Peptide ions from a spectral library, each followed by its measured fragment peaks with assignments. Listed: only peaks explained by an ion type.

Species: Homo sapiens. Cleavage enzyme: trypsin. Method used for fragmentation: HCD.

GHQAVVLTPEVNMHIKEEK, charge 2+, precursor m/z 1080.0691
110.072   8 Imm-H,
167.093   9 a2,
195.088   70 b2,
200.104   5 int. QA,
266.126   5 int. HQ,
276.154   5 y2,
299.172   24 int. QAV,
305.138   7 b3-H2O,
323.146   73 b3,
394.184   100 b4,
405.197   6 y3,
465.257   17 a5,
493.252   91 b5,
533.296   20 y4,
564.325   8 a6,
592.318   56 b6,
646.378   5 y5,
705.408   27 b7,
708.314   9 int. PEVNMH,
783.438   20 y6,
789.434   5 b8-NH3,
806.453   23 b8,
914.475   5 y7,
1028.513   7 y8,
1353.685   80 y11,
1454.729   44 y12,
1567.828   50 y13,
1666.892   52 y14,
1765.935   21 y15,
1836.973   18 y16
Confidence: 99%

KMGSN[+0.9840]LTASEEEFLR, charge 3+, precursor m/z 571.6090
120.081   8 Imm-F,
145.097   7 int. TA-CO,
159.076   4 int. AS,
173.092   7 int. TA,
175.119   26 y1,
189.087   11 int. SE-CO,
199.071   8 int. SE-H2O,
217.082   18 int. SE,
241.082   6 int. EE-H2O,
259.093   4 int. EE,
288.203   19 y2,
346.125   5 int. SEE,
358.175   9 b7-H2O(2+),
367.181   9 b7(2+),
393.695   14 b8-H2O(2+),
402.700   7 b8(2+),
435.272   41 y3,
437.211   10 b9-H2O(2+),
446.214   14 b9(2+),
455.219   12 y7(2+),
481.732   5 y8-H2O(2+),
501.211   8 b5-H2O,
501.732   10 b10-H2O(2+),
510.738   4 b10(2+),
519.221   17 b5,
532.253   6 y9-H2O(2+),
564.314   59 y4,
565.608   25 p-H2O(3+),
614.292   8 b6-H2O,
632.307   34 b6,
675.346   9 y5-H2O,
693.357   100 y5,
715.344   30 b7-H2O,
733.354   31 b7,
786.380   8 b8-H2O,
804.392   50 b8,
822.399   48 y6,
873.411   17 b9-H2O,
874.394   5 b9-NH3,
891.423   26 b9,
909.432   73 y7,
962.454   6 y8-H2O,
980.468   25 y8,
1020.466   11 b10,
1081.522   6 y9,
1149.519   5 b11
Confidence: 99%

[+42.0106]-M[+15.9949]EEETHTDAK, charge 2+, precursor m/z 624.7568
102.055   8 Imm-E,
104.053   8 Imm-M,
110.072   43 Imm-H,
129.102   33 y1-H2O,
130.086   10 y1-NH3,
147.112   30 y1,
162.059   10 a1,
190.053   100 b1,
218.150   73 y2,
259.093   12 int. EE,
333.176   9 y3,
434.225   12 y4,
521.727   9 y9-NH3(2+),
571.274   10 y5,
592.753   48 p-CH4SO(2+),
616.245   10 p-NH3(2+),
672.326   13 y6,
801.370   15 y7,
930.409   10 y8,
1031.364   14 b8,
1041.435   29 y9-H2O,
1059.452   42 y9
Confidence: 99%

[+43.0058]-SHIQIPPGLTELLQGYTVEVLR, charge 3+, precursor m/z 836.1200
102.055   8 Imm-E,
110.071   6 Imm-H,
136.076   32 Imm-Y,
175.120   26 y1,
197.129   9 int. LT-H2O,
199.180   6 int. LL-CO,
201.123   6 int. TV,
213.087   7 int. TE-H2O,
215.140   8 int. LT,
227.176   6 int. LL,
231.098   10 int. TE,
272.161   5 int. GLT,
288.203   18 y2,
360.191   7 b6(2+),
387.272   24 y3,
466.267   7 int. PPGLT,
509.237   79 b4,
516.313   10 y4,
535.287   6 b10-H2O(2+),
535.791   7 b10-NH3(2+),
544.298   5 b10(2+),
600.318   7 b11-NH3(2+),
615.390   5 y5,
622.321   100 b5,
716.430   23 y6,
719.376   9 b6,
873.449   22 b8,
879.501   23 y7,
936.515   74 y8,
986.532   7 b9,
1047.549   10 y9-NH3,
1064.574   51 y9,
1177.664   11 y10
Confidence: 90%